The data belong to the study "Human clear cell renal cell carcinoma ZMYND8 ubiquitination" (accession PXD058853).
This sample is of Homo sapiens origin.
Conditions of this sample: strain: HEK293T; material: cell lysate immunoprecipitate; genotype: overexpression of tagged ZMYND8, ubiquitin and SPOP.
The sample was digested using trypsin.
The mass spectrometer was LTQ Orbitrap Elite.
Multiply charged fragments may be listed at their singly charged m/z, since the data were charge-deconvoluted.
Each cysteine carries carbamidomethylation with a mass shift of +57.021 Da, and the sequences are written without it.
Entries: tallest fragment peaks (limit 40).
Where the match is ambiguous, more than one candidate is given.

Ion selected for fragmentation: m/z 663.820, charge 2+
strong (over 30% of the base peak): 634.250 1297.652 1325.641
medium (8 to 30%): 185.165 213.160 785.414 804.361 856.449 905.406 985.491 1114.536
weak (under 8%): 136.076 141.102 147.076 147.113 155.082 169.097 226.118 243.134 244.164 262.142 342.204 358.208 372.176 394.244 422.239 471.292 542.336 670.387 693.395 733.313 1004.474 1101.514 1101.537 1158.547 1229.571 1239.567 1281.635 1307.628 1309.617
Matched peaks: 147.113: y1 +K | 262.142: y2 +D | 634.250: y5 +PCD | 733.313: y6 +V | 804.361: y7 +A | 905.406: y8 +T | 1004.474: y9 +V | 1101.514: y10 +P | 1158.547: y11 +G | 1229.571: y12 +A | 169.097: b2 +PA | 226.118: b3 +G | 422.239: b5 +PV | 693.395: b8 +TAV | 141.102: a2 | 394.244: a5
Peptide call: PAGPVTAVPCDDK
P(correct): 0.99
Also possible: none
Modified residues: only the fixed ones
Formula: C56H91N15O20S
Monoisotopic mass: 1325.6286 Da
Share of listed intensity explained: 27%
Bond coverage: 10 of 12
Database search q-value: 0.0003
Source protein: Tudor domain-containing protein 3 (TDRD3, Q9H7E2)
Residues: 512-524
Species: Homo sapiens
Measured neutral mass: 1325.625 Da
Order not fixed by the main ion series: P9-D11